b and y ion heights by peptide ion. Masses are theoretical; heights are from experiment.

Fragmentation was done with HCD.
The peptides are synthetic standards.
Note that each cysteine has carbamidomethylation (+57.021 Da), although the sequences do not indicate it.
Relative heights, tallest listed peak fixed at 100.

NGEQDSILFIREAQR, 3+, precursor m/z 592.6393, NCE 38
172.072	27	b2
175.119	33	y1
301.114	19	b3
303.178	3	y2
330.183	3	y5++
374.215	15	y3
386.725	7	y6++
460.259	23	y7++
503.257	9	y4
516.801	46	y8++
573.343	20	y9++
616.859	100	y10++
659.358	3	y5
674.373	62	y11++
738.402	56	y12++
772.442	1	y6
802.923	13	y13++
831.434	14	y14++
919.511	2	y7
1032.595	1	y8

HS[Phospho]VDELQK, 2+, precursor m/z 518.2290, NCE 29
147.113	67	y1
259.153	3	y4++
275.171	25	y2
305.065	26	b2
324.605	2	b5++
381.147	7	b6++
388.255	26	y3
404.133	4	b3
517.298	27	y4
519.160	36	b4
632.325	18	y5
648.203	100	b5
731.393	26	y6
761.287	72	b6
889.345	34	b7
898.392	35	y7

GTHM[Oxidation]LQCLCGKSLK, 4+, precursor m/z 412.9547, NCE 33
147.113	54	y1
159.076	14	b2
222.089	6	b4++
260.197	12	y2
266.676	3	y5++
278.631	7	b5++
296.135	46	b3
342.660	5	b6++
346.692	27	y6++
347.229	31	y3
403.234	25	y7++
443.171	37	b4
475.324	7	y4
483.249	36	y8++
532.345	59	y5
547.278	9	y9++
556.255	17	b5
677.338	2	y11++
684.313	5	b6
692.376	100	y6
805.460	22	y7
965.491	3	y8

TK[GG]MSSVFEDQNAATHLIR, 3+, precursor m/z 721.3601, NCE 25
175.119	12	y1
269.677	4	y4++
288.203	8	y2
320.200	3	y5++
344.193	31	b2
355.719	4	y6++
391.238	4	y7++
401.287	8	y3
448.259	5	y8++
475.233	21	b3
512.288	8	y9++
538.346	13	y4
562.265	6	b4
569.802	9	y10++
634.323	8	y11++
639.394	20	y5
649.297	5	b5
691.306	5	b11++
707.857	20	y12++
710.431	28	y6
726.825	8	b12++
748.366	21	b6
757.392	8	y13++
781.468	20	y7
800.908	13	y14++
844.424	49	y15++
881.397	2	b15++
895.511	23	y8
909.944	100	y16++
937.939	3	b16++
994.481	4	b17++
1023.569	7	y9
1031.013	2	y17++
1138.596	10	y10
1267.639	8	y11
1414.707	4	y12